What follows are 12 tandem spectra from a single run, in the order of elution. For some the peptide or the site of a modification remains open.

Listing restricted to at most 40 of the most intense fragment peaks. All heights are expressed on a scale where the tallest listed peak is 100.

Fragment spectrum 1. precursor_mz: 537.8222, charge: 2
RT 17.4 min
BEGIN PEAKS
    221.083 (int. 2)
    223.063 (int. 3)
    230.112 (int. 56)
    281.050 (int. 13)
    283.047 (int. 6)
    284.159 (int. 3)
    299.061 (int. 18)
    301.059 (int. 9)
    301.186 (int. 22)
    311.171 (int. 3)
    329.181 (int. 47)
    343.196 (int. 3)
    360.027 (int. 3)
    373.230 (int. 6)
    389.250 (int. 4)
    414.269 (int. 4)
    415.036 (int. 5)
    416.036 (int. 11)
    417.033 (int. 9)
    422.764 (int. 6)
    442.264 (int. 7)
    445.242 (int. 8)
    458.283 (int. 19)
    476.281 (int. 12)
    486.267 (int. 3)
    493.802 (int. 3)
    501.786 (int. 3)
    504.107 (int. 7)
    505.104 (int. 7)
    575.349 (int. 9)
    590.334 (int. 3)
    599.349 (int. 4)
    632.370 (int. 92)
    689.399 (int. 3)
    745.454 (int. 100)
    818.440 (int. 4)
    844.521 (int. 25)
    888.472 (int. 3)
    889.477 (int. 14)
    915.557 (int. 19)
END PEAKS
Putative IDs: unknown
Precursor neutral mass: 1073.630 Da

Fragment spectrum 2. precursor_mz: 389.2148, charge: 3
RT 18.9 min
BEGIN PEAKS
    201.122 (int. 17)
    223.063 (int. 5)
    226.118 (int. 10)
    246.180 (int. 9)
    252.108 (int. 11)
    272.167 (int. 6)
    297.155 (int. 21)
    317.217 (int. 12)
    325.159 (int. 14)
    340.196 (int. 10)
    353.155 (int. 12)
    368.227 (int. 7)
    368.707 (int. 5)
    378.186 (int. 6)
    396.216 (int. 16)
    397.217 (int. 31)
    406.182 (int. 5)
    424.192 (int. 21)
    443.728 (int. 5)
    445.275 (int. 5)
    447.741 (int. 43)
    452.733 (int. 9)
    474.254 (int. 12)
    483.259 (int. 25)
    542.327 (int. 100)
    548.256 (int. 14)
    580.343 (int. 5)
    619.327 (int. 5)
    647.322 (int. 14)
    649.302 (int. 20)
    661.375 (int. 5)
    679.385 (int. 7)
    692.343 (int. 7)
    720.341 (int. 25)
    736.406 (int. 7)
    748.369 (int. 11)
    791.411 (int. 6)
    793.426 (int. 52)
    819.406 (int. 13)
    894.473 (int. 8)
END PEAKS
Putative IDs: unknown
Precursor neutral mass: 1164.623 Da

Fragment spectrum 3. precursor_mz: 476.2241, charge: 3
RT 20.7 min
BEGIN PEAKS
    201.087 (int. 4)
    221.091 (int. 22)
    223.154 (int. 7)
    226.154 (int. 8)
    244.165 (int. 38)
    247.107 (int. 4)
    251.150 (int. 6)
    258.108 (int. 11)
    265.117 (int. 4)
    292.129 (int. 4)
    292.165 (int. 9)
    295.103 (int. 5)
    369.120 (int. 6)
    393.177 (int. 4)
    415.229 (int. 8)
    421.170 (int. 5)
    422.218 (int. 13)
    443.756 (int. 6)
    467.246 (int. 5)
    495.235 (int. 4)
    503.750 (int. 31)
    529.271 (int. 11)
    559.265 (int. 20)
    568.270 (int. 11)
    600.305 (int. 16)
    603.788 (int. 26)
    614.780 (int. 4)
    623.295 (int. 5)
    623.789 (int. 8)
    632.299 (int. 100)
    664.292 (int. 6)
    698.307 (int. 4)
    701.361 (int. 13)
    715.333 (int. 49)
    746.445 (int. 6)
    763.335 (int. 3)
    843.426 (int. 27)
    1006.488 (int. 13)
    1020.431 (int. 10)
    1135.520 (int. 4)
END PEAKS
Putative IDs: unknown
Precursor neutral mass: 1425.650 Da

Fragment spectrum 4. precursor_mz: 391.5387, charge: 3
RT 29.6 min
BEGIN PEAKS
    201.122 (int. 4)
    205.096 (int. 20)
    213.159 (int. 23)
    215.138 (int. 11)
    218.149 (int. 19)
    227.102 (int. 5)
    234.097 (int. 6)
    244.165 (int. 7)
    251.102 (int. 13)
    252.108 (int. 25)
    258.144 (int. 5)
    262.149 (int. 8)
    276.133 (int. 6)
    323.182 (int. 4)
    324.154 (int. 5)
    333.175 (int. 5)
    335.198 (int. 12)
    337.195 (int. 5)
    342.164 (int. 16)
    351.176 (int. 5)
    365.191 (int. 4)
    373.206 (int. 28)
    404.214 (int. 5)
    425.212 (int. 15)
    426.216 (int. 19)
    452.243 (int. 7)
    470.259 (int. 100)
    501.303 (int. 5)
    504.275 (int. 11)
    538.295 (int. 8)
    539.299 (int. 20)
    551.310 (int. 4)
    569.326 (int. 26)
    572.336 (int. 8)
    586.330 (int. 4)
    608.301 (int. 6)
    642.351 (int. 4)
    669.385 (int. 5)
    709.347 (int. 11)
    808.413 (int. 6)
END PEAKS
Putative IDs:
  LGGHVTGFADAK - high
Share of listed intensity explained: 13%
Precursor neutral mass: 1171.594 Da
Order not fixed by the main ion series: L1-H4, G7-F8, A11-K12
Fragment annotation:
201.122 y2-NH3
218.149 y2
333.175 y3
337.195 a4
365.191 b4
404.214 y4
608.301 y6
709.347 y7
808.413 y8

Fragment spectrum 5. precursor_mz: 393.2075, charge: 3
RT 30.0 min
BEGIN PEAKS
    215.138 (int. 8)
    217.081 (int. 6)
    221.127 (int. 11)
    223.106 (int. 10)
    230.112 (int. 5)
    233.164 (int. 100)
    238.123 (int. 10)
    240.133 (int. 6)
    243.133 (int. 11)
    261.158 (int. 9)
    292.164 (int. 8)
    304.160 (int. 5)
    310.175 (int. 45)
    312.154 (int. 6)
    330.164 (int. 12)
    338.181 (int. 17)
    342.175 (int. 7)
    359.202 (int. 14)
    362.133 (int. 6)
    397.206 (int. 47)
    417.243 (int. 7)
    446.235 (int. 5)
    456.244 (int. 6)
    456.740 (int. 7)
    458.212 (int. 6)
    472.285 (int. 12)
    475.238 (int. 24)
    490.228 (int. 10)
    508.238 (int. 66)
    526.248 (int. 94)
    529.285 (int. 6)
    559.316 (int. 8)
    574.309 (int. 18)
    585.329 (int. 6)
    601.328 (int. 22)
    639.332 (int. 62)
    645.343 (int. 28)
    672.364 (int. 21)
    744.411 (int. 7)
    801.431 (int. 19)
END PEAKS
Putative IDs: unknown
Precursor neutral mass: 1176.601 Da

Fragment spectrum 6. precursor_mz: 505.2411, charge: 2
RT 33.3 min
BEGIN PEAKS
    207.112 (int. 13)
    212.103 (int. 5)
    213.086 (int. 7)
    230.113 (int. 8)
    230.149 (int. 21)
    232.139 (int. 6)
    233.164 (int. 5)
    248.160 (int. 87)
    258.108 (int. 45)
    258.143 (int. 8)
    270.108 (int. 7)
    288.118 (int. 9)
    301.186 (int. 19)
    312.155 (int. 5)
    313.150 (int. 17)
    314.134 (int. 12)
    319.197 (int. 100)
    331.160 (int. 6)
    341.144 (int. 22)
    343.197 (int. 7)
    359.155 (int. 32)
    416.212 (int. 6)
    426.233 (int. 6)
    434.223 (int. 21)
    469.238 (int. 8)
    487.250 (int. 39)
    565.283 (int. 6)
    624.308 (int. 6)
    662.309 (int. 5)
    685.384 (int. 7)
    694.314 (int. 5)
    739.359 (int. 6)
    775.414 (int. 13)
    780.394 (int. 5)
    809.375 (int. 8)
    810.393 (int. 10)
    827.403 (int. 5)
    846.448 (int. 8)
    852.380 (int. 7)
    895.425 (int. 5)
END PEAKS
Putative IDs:
  GVSAEAFDGR at M+1 - moderate
  RASEMASEK at M+1 - very low
More than one peptide fits the precursor and some of the fragments.
Precursor neutral mass: 1008.468 Da (M+1 peak)
Fragment annotation, taking the likeliest candidate:
232.139 y2
662.309 b7
694.314 y6
852.380 y8

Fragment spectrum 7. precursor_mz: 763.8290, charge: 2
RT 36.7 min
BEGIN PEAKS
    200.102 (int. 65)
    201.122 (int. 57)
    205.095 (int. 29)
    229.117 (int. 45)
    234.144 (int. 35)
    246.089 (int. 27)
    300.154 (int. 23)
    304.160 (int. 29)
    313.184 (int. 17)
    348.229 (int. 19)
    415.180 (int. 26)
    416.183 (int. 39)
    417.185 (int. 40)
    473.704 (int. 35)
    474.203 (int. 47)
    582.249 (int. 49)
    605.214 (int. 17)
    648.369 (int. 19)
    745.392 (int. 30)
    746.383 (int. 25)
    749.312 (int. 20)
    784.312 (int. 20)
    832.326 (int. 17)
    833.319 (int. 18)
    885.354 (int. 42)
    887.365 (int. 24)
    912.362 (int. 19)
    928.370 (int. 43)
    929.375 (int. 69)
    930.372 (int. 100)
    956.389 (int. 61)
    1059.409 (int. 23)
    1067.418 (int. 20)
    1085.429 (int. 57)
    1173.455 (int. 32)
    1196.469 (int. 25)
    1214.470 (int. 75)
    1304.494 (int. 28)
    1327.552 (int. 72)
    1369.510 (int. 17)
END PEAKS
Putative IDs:
  AQIEEATSDYDRE - very high
Share of listed intensity explained: 37%
Precursor neutral mass: 1525.643 Da
Cleavage: one end was not made by the enzyme
Order not fixed by the main ion series: A1-Q2, S8-D9, Y10-D11, R12-E13
Fragment annotation:
200.102 b2
304.160 y2
313.184 b3
582.249 y4
784.312 y6
885.354 y7
956.389 y8
1067.418 y9-H2O
1085.429 y9
1196.469 y10-H2O
1214.470 y10
1327.552 y11

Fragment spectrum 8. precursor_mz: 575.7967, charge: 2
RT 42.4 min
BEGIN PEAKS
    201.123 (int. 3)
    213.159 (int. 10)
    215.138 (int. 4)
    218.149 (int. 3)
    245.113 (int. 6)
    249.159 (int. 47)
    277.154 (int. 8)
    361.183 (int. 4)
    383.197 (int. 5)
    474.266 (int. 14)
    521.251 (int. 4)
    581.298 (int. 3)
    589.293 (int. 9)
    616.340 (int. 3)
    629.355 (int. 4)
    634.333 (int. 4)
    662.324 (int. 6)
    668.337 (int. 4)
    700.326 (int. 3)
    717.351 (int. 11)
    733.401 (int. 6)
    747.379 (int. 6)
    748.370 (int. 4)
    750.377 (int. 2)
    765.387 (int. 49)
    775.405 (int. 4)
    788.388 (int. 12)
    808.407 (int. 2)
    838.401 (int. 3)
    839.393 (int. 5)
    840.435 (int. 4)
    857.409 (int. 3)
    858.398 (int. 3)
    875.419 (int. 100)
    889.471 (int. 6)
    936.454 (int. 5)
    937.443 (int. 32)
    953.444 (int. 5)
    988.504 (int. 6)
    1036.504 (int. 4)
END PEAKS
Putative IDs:
  IVGDPSATFSR at M+1 - very high
Share of listed intensity explained: 28%
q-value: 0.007
Precursor neutral mass: 1149.579 Da (M+1 peak)
Order not fixed by the main ion series: G3-D4, A7-R11
Fragment annotation:
213.159 b2
383.197 y7²⁺
581.298 y5
668.337 y6
747.379 y7-H2O
748.370 y7-NH3
765.387 y7
937.443 y9
1036.504 y10

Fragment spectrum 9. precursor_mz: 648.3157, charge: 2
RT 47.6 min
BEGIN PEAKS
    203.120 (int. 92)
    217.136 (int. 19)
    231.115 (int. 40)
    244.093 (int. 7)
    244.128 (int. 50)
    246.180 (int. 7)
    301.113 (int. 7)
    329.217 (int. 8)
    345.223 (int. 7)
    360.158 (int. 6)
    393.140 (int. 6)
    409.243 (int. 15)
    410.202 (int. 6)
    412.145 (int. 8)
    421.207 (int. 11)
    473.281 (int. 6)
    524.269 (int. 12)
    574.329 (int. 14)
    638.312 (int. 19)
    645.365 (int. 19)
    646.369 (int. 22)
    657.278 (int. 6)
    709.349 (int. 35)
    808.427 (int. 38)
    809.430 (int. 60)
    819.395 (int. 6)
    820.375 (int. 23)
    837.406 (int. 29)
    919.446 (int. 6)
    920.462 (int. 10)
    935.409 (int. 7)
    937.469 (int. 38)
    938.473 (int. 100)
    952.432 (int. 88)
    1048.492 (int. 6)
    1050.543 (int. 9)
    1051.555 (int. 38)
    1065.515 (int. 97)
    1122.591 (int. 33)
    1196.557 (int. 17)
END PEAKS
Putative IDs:
  VMLDQANDYVK - very high
Share of listed intensity explained: 51%
Precursor neutral mass: 1294.617 Da
Cleavage: one end was not made by the enzyme
Order not fixed by the main ion series: V10-K11
Fragment annotation:
203.120 a2
231.115 b2
244.093 internal-DQ
246.180 y2
301.113 internal-AND
360.158 internal-MLD
393.140 internal-NDY
409.243 y3
410.202 y7-H2O²⁺
524.269 y4
638.312 y5
709.349 y6
819.395 y7-H2O
820.375 y7-NH3
837.406 y7
935.409 y8-NH3
952.432 y8
1048.492 y9-NH3
1065.515 y9
1196.557 y10

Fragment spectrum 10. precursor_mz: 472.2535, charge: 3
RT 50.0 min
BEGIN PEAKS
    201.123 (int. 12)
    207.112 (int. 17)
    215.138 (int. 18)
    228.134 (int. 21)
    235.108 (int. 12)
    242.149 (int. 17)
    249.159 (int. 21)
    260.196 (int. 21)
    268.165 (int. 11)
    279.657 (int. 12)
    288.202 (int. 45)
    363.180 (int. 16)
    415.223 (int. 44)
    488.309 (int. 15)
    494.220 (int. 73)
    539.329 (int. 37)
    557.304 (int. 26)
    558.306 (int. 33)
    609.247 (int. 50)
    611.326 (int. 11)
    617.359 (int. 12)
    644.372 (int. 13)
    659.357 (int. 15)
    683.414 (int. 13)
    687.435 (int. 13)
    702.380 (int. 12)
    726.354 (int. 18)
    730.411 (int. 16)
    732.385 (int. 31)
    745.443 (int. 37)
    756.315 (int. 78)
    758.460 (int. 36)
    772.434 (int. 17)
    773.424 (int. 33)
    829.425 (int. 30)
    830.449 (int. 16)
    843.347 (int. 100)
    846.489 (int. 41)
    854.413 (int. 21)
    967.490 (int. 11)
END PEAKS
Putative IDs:
  VALYLQDAHDLR at M+1 - high
Share of listed intensity explained: 10%
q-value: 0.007
Precursor neutral mass: 1413.739 Da (M+1 peak)
Order not fixed by the main ion series: V1-Y4, A8-D10, L11-R12
Fragment annotation:
288.202 y2
611.326 y5
726.354 y6
854.413 y7
967.490 y8

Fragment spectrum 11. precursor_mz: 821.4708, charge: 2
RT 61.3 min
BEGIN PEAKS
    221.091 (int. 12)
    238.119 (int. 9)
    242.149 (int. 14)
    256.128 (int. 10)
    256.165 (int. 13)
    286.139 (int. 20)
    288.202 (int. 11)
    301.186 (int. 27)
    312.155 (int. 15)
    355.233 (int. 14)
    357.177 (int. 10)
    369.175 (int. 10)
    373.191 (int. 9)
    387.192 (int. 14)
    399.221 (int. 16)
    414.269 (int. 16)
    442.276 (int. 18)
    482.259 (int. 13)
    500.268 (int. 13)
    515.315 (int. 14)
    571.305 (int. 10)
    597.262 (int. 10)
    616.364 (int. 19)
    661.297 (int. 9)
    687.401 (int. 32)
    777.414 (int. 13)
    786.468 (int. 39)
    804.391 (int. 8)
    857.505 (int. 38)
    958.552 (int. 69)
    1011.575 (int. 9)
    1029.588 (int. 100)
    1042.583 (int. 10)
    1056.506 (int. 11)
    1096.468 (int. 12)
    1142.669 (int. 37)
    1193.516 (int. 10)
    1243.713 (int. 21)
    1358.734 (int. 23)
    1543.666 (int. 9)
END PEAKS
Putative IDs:
  N(deam)GIDIVATAVATTLGPK - high
  NGIDIVATAVATTLGPK at M+1 - very low
The 1 Da shift has two readings: isotope or deamidation.
Share of listed intensity explained: 54%
Precursor neutral mass: 1640.927 Da
Order not fixed by the main ion series: N1-I3, D4-V6, G15-K17
Fragment annotation, taking the likeliest candidate:
242.149 internal-AVA
286.139 b3
301.186 y3
399.221 internal-GIDI
414.269 y4
515.315 y5
616.364 y6
687.401 y7
786.468 y8
857.505 y9
958.552 y10
1011.575 y11-H2O
1029.588 y11

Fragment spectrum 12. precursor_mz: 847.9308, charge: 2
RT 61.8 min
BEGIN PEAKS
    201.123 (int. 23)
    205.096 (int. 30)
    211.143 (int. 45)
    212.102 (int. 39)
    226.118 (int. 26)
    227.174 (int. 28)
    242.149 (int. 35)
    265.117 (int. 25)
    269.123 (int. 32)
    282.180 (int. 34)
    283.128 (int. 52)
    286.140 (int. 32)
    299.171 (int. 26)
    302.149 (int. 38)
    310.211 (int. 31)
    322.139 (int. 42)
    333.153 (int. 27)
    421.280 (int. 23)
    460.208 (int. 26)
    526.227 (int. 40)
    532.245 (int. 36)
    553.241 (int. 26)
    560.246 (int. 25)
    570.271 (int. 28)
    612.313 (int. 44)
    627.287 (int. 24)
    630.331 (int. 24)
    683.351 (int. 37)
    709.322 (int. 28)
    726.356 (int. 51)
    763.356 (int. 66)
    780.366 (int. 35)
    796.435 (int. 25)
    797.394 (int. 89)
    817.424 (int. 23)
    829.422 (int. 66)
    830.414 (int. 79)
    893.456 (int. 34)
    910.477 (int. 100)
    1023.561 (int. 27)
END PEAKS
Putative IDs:
  NPGMGLGVALLQGFGTY - very high
Share of listed intensity explained: 52%
Precursor neutral mass: 1693.847 Da
Cleavage: one end was not made by the enzyme
Order not fixed by the main ion series: N1-P2, M4-L6, Q12-G15, T16-Y17
Fragment annotation:
205.096 internal-GF
212.102 b2
227.174 internal-LL
242.149 internal-LQ
265.117 y2-H2O
269.123 b3
283.128 y2
299.171 internal-LQG
322.139 y3-H2O
333.153 internal-QGF
526.227 y5-H2O
553.241 b6-NH3
570.271 b6
627.287 b7
726.356 b8
780.366 b9-NH3
797.394 b9
893.456 b10-NH3
910.477 b10
1023.561 b11

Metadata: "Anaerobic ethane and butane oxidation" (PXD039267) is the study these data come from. Cell pellets washed in PBS, lysed in 5% SDS with DTT, alkylated with iodoacetamide, S-Trap digestion; nanoLC-MS/MS on Q Exactive HF-X; searched against closed MAGs in Proteome Discoverer. The sample: organism: enrichment culture dominated by Candidatus Alkanivorans nitratireducens; material: enrichment culture cells; treatment: butane and nitrate; time: Phase 1 (nitrate reduction); setting: anaerobic bioreactor. Protein digestion was performed with trypsin. The data were collected using HCD fragmentation.